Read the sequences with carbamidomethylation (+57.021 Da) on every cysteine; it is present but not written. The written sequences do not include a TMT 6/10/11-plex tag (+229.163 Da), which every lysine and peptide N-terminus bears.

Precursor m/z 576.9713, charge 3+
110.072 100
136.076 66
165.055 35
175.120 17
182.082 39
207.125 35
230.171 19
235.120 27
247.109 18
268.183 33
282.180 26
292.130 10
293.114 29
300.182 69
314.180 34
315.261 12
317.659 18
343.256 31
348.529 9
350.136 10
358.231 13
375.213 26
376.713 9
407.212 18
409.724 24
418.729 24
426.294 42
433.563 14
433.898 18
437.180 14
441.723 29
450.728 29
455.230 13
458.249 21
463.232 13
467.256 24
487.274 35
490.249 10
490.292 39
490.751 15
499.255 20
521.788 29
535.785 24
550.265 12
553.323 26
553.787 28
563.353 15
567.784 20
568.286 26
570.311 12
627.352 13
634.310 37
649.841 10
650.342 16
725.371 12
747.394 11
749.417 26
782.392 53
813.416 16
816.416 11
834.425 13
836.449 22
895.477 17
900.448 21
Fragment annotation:
mz,ion
175.12,y1
553.32,y5
725.37,y7
782.39,y8
895.48,y9
358.23,b1
487.27,b2
634.31,b3
747.39,b4
834.43,b5
650.34,y6-H2O
570.31,b3-CH4SO
816.42,b5-H2O
110.07,imm. H
230.17,tag ion
Best candidate: QEM[Oxidation]LSLGGDAAVHR (confidence 0.99)
Mods: oxidation on M3; Molecular formula: C69[13C]4H122N21[15N]O24S; Error: +5.4 ppm; Backbone bonds with an ion: 9 of 13; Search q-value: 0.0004; Organism: Desulfitobacterium hafniense; Neutral mass: 1727.892 Da; Order taken from the database: G8-D9, A10-H13

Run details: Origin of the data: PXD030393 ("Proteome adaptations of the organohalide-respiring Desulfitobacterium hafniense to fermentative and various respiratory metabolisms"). Material from Desulfitobacterium hafniense DCB-2 was analysed. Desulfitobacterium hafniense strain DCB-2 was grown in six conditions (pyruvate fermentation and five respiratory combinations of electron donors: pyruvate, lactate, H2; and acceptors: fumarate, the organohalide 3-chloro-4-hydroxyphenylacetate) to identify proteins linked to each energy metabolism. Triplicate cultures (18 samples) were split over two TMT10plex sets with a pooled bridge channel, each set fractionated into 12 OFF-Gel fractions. Cell pellets sonicated, SDS-solubilised, FASP digestion with Lys-C/trypsin, TMT10plex labelling, pooled, OFF-Gel fractionation into 12 fractions; nano RP C18 LC on Orbitrap Fusion Lumos, top-speed DDA with HCD. Conditions of this sample: strain: DCB-2; material: cells; extract: OFF-Gel peptide fraction; fraction: 04. Digestion: trypsin. The spectra come from Orbitrap Fusion Lumos, and fragmentation was by HCD.